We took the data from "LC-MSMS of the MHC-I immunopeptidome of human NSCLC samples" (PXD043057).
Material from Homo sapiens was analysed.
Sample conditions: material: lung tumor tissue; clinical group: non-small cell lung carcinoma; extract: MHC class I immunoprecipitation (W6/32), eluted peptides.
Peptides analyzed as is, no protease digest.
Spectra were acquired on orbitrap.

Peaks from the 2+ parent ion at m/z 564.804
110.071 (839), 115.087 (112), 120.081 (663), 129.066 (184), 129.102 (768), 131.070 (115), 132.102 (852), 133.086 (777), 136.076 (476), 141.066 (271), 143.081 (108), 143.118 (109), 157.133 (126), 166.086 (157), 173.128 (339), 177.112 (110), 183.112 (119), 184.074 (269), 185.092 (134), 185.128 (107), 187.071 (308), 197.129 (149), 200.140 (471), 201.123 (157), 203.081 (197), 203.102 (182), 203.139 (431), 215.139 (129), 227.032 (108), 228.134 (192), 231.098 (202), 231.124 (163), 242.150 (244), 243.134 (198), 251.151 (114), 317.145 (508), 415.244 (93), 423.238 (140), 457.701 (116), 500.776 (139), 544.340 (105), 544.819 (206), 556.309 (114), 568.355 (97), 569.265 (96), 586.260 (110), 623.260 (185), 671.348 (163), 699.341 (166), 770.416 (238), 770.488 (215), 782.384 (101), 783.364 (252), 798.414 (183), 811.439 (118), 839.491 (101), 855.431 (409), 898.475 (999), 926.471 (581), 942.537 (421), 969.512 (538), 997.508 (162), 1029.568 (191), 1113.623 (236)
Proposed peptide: GEGDARLVGAAL (99%)
PTMs: none
Calculated mass: 1127.5935 Da
Intensity explained: 36%
Bond coverage: 8 of 11
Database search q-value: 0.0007
From protein: Maestro heat-like repeat-containing protein family member 6 (MROH6, A6NGR9)
Protein positions: 450-461
Order not shown by the fragments: G1-E2, G3-D4, A5-R6
Peak annotations: y1 (132.102), y2 (203.139), y8 (770.488), y10 (942.537), b2 (187.071), b6 (586.260), b7 (699.341), b8 (798.414), b9 (855.431), b10 (926.471), b11 (997.508), y2-H2O (185.128), a7 (671.348), a8 (770.416), a10 (898.475), a11 (969.512), internal VGA (228.134)